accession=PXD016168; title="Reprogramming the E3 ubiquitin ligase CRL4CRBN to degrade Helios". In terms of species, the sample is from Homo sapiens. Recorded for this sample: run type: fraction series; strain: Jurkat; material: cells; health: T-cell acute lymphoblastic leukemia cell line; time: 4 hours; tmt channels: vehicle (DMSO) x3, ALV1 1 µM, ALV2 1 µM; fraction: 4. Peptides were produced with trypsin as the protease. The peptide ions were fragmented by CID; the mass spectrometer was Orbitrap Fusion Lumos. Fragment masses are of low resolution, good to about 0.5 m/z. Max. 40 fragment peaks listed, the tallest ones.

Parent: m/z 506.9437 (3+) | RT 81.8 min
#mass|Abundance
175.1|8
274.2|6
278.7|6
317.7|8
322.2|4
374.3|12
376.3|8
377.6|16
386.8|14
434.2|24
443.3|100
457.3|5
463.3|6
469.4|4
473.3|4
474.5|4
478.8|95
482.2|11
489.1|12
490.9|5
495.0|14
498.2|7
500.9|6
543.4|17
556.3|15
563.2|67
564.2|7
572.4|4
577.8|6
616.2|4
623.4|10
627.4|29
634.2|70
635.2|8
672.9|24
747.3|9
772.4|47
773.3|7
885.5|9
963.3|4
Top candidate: (+229.16)-QVVSELAEC(+57.02)VR
Conf.: almost certain, 99%
Lower-ranked matches: none in contention
Molecular formula: C61[13C]4H112N17[15N]O21S; Monoisotopic mass: 1517.8075 Da; Error: +1.2 ppm; Bonds covered: 9 of 10; Protein: Gem-associated protein 4 (GEMIN4, P57678); Location: 374-384; Organism: Homo sapiens; Measured neutral mass: 1517.809 Da
Fragment matches: y1+ (175.1); y2+ (274.2); y5++ (317.7); b4++ (322.2); y6++ (374.3); b5-H2O++ (377.6); b5++ (386.8); y3+ (434.2); b6++ (443.3); b2+ (457.3); y8-H2O++ (473.3); b7++ (478.8); y8++ (482.2); precursor-H2O+++ (500.9); b8++ (543.4); b3+ (556.3); y4+ (563.2); y4+ iso1 (564.2); y10-H2O++ (572.4); y5-H2O+ (616.2); b9++ (623.4); y5+ (634.2); y5+ iso1 (635.2); b10++ (672.9); y6+ (747.3); b5+ (772.4); b5+ iso1 (773.3); b6+ (885.5); y8+ (963.3)